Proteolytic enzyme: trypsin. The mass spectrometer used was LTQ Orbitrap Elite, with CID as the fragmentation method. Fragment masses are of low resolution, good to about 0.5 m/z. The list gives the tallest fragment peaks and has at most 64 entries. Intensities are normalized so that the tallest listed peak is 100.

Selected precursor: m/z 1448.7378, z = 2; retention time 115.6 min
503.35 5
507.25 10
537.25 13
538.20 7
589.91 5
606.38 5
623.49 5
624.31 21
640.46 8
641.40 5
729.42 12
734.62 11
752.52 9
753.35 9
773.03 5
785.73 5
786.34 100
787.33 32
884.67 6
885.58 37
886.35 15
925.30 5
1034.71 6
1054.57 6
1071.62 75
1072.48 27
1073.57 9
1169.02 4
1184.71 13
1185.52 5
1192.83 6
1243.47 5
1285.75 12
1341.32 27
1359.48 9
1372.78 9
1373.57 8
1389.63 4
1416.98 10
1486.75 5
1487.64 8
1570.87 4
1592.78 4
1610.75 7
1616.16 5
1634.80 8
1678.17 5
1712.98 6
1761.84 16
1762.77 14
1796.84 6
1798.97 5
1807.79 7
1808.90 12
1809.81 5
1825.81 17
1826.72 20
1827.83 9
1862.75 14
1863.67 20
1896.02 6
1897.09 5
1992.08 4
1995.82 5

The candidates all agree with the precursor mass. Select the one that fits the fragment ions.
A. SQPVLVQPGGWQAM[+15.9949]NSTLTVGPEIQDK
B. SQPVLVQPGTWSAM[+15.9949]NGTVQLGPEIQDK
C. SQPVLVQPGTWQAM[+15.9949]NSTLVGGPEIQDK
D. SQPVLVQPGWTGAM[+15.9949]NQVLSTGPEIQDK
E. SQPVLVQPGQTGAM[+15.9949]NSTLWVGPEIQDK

E. Matches (b and y ions) = 8 for A, 8 for B, 7 for C, 8 for D and 19 for E.

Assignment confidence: confident, 99%
Peak annotations: y4 503.35, b5-H2O 507.25, b6-H2O 606.38, b6 624.31, y6 729.42, b7-H2O 734.62, b7 752.52, y7 786.34, y7 iso1 787.33, y8 885.58, b10 1034.71, y9-NH3 1054.57, y9 1071.62, y9 iso1 1072.48, y10 1184.71, y10 iso1 1185.52, b12 1192.83, y23(2+) 1243.47, y11 1285.75, y25(2+) 1341.32, y12 1372.78, y13 1486.75, b17 1712.98, y16 1761.84, y16 iso1 1762.77, b18-H2O 1807.79, b18-NH3 1808.90, b18-NH3 iso1 1809.81, b18 1825.81, b18 iso1 1826.72, y17 1862.75